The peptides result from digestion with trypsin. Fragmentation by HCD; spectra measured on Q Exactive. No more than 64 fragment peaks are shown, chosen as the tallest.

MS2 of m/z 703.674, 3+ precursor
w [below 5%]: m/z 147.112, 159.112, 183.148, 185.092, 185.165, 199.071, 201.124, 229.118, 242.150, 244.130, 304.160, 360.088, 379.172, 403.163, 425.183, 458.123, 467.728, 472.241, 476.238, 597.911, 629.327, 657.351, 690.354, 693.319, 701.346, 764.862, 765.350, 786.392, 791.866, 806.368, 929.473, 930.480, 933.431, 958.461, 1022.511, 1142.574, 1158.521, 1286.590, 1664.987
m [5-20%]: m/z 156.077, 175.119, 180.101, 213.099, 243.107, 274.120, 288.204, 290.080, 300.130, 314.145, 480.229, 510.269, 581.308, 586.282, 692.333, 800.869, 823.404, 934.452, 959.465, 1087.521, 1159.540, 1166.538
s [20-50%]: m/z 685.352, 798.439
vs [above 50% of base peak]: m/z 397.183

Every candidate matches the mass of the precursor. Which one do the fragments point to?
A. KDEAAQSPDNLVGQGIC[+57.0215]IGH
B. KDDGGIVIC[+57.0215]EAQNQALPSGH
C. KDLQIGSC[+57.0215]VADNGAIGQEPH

The answer is B.

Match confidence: very strong
Annotated peaks:
y1+: 156.077
y2+: 213.099
y3+: 300.130
y4+: 397.183
y5+: 510.269
y6+: 581.308
y8+: 823.404
y9++: 476.238
y10+: 1022.511
y18++: 933.431
b2+: 244.130
b6+: 586.282
b7+: 685.352
b8+: 798.439
b9+: 958.461
b10+: 1087.521
b12+: 1286.590
b14++: 764.862
y4-H2O+: 379.172
y7-NH3+: 692.333
y8-NH3+: 806.368
y9-NH3+: 934.452
y9-NH3++: 467.728
b15-NH3++: 791.866
internal PS: 185.092
internal QN: 243.107
internal IC[+57.0215]: 274.120
internal C[+57.0215]E: 290.080
internal AQN: 314.145
internal IC[+57.0215]E: 403.163